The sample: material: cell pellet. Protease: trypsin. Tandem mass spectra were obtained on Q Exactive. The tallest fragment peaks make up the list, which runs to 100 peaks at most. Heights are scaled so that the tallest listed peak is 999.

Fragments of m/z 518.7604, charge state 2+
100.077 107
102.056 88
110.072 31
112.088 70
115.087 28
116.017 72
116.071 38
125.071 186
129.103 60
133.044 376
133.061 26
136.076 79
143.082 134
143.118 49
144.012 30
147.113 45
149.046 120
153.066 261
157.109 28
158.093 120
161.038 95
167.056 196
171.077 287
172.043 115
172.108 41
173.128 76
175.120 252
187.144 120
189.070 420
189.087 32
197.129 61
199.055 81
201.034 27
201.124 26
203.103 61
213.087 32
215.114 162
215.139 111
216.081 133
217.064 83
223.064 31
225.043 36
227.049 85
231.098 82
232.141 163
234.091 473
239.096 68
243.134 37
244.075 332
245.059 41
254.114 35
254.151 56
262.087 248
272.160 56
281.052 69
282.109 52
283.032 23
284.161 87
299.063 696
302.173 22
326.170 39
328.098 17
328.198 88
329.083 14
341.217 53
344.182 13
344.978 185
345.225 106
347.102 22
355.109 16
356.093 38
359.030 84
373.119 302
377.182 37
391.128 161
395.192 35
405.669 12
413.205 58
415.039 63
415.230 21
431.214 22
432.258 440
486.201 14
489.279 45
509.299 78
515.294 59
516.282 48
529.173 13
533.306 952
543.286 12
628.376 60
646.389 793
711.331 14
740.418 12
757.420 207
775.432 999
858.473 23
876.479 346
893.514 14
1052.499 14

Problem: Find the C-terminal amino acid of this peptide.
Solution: Residue: arginine (R).

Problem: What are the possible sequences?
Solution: {"C[+57.0215]TELTSIGR": "confident"}

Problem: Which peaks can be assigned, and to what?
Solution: {"102.056": "E immonium", "112.088": "R-NH3 immonium", "133.044": "a1", "157.109": "y1-H2O", "158.093": "y1-NH3", "171.077": "TS-H2O internal", "173.128": "SI-CO internal", "175.120": "y1", "187.144": "LT-CO internal", "189.087": "TS internal", "197.129": "LT-H2O internal", "201.124": "SI internal", "203.103": "TE-CO internal", "213.087": "TE-H2O internal", "215.114": "y2-NH3", "215.139": "LT internal", "231.098": "TE internal", "232.141": "y2", "234.091": "a2", "243.134": "EL internal", "244.075": "b2-H2O", "262.087": "b2", "284.161": "LTS-H2O internal", "302.173": "LTS internal", "326.170": "TEL-H2O internal", "328.198": "y3-NH3", "344.182": "TEL internal", "345.225": "y3", "373.119": "b3-H2O", "391.128": "b3", "415.230": "y4-NH3", "431.214": "ELTS internal", "432.258": "y4", "486.201": "b4-H2O", "515.294": "y5-H2O", "516.282": "y5-NH3", "533.306": "y5", "628.376": "y6-H2O", "646.389": "y6", "757.420": "y7-H2O", "775.432": "y7", "858.473": "y8-H2O", "876.479": "y8"}

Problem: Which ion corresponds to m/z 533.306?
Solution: Ion: y5. m/z: 533.306. Corresponds to the last 5 residues (TSIGR), charge 1+.